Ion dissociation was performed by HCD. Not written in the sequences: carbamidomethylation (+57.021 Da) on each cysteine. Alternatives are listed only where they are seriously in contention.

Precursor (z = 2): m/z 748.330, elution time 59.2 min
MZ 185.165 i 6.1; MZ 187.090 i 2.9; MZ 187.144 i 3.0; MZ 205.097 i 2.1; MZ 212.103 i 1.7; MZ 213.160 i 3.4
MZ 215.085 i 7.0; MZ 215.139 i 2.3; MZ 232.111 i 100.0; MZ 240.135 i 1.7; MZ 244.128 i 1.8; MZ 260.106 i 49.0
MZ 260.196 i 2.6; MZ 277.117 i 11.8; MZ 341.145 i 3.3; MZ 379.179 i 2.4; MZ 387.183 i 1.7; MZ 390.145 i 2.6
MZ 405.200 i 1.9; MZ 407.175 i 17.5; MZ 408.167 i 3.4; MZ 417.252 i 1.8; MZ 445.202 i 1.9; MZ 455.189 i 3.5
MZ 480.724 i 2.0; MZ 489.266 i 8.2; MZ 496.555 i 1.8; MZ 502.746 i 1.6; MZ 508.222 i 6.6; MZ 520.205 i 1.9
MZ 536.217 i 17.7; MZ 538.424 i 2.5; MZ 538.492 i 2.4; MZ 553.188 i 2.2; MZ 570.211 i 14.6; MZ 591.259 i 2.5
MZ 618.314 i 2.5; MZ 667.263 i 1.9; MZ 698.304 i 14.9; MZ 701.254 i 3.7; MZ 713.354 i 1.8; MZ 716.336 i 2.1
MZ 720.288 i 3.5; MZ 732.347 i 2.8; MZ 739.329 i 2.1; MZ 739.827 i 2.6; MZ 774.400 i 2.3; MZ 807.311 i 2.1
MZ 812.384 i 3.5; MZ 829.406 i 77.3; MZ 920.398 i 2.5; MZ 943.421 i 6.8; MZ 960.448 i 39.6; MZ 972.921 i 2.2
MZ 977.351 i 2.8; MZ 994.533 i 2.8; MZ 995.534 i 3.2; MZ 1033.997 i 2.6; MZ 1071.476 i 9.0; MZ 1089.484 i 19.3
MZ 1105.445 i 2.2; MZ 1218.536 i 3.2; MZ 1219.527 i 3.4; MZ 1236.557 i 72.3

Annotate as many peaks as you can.
212.103  internal PN
232.111  a2
244.128  internal DK
260.106  b2
260.196  y2
277.117  internal FE
341.145  internal PNE
379.179  a3
407.175  b3
455.189  internal PNEN
480.724  y8++
489.266  y4
508.222  a4
536.217  b4
618.314  y5
667.263  b5
732.347  y6
739.329  parent-H2O++
739.827  parent-NH3++
812.384  y7-NH3
829.406  y7
943.421  y8-NH3
960.448  y8
1071.476  y9-H2O
1089.484  y9
1218.536  y10-H2O
1219.527  y10-NH3
1236.557  y10

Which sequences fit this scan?
CVFEMPNENDKL [high]